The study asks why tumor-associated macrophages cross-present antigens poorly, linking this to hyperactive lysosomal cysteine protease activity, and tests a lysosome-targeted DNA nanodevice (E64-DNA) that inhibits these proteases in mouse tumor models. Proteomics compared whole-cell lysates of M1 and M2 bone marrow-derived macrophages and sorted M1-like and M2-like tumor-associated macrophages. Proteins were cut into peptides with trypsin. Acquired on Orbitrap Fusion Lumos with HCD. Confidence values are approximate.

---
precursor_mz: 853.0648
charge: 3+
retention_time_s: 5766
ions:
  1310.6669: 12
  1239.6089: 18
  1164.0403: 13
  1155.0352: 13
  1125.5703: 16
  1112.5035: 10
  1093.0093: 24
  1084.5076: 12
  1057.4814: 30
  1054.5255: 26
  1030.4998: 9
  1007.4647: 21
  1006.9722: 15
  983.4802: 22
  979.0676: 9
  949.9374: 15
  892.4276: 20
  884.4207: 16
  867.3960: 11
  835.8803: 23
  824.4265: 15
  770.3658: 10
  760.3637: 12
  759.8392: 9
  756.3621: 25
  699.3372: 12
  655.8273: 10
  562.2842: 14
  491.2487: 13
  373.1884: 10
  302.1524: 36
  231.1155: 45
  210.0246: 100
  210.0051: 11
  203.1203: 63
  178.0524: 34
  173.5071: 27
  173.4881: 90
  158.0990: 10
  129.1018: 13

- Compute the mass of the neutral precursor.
  2556.173 Da, calculated as (m/z − 1.00728) × 3.

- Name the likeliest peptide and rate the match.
  MVAAATNN(deam)LC(cam)EAANAAVQGHASQEK
Posterior probability: 0.90
Other possibilities: MVAAATN(deam)NLC(cam)EAANAAVQGHASQEK [0.10]

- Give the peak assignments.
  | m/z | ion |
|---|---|
| 491.2487 | y4 |
| 562.2842 | y5 |
| 699.3372 | y6 |
| 756.3621 | y7 |
| 884.4207 | y8 |
| 983.4802 | y9 |
| 1054.5255 | y10 |
| 1125.5703 | y11 |
| 1239.6089 | y12 |
| 1310.6669 | y13 |
| 655.8273 | y13^2 |
| 835.8803 | y16^2 |
| 892.4276 | y17^2 |
| 949.9374 | y18^2 |
| 1006.9722 | y19^2 |
| 1057.4814 | y20^2 |
| 1093.0093 | y21^2 |
| 1164.0403 | y23^2 |
| 231.1155 | b2 |
| 302.1524 | b3 |
| 373.1884 | b4 |
| 129.1018 | y1-18 |
| 867.3960 | y8-17 |
| 1084.5076 | y21-17^2 |
| 1155.0352 | y23-18^2 |
| 203.1203 | a2 |

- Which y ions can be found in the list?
  y4, y5, y6, y7, y8, y9, y10, y11, y12, y13, y16, y17, y18, y19, y20, y21 and y23.

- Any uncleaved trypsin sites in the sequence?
  Missed sites: 0.

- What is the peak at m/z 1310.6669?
  You are looking at y13 at m/z 1310.6669, which corresponds to the last 13 residues (ANAAVQGHASQEK), charge 1+.